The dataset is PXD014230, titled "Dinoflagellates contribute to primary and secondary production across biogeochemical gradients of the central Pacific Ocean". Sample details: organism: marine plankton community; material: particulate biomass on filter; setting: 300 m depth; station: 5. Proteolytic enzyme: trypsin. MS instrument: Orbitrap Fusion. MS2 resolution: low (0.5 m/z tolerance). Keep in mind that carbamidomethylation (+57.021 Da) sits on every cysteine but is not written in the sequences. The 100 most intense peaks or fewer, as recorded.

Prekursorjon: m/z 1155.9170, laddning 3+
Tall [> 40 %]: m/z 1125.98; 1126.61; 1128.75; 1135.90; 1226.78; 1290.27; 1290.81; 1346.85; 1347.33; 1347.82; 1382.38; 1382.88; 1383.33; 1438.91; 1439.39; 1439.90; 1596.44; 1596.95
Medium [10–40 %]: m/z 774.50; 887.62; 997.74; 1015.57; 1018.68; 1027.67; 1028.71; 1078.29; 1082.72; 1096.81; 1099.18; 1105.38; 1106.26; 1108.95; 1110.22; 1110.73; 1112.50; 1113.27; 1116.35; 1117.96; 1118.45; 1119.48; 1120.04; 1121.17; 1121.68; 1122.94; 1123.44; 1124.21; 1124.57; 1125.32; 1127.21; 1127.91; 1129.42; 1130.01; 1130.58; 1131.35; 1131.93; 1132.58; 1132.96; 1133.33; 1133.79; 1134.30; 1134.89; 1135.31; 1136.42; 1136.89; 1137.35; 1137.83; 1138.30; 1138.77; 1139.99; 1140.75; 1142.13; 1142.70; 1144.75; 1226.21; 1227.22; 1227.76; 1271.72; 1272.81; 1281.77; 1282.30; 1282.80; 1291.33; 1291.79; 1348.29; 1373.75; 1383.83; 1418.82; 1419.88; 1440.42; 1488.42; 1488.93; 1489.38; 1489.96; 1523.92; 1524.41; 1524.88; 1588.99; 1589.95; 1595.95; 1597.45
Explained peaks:
- b8, 774.50
- b9, 887.62
- b10, 1015.57
- y9, 1027.67
- y9 isotope, 1028.71
- y19 2+, 1082.72
- y20 2+, 1125.98
- y10, 1142.70
- y22 2+, 1226.21
- y11, 1271.72
- y11 isotope, 1272.81
- y23 2+, 1290.27
- y24 2+, 1346.85
- y25 2+, 1382.38
- y12, 1418.82
- y12 isotope, 1419.88
- y26 2+, 1438.91
- y27 2+, 1488.42
- y28 2+, 1523.92
- y14, 1588.99
- y14 isotope, 1589.95
- y30 2+, 1595.95
Likeliest peptide: FQGSAVLALQEASEAYLVGLFEDTNLCAIHAK
Posterior probability: 99%
Alternative assignments: none
Molecular formula: C155H241N39O49S; Mass error: +0.2 ppm; Backbone bonds with an ion: 15 of 31; Neutral mass: 3464.729 Da